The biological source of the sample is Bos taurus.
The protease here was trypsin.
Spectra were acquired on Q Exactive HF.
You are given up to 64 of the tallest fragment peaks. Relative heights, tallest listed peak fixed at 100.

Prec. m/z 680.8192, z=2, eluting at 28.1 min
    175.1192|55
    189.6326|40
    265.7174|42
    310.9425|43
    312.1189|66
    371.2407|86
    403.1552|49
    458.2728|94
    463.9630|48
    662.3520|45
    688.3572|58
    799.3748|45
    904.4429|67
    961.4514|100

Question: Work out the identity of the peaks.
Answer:
y1	175.1192
y3	371.2407
y4	458.2728
y6	688.3572
y8	904.4429
y9	961.4514
b3-NH3	312.1189

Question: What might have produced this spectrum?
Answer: QAEAGSETESPVR
Posterior probability: 0.99

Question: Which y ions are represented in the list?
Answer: y1, y3, y4, y6, y8 and y9.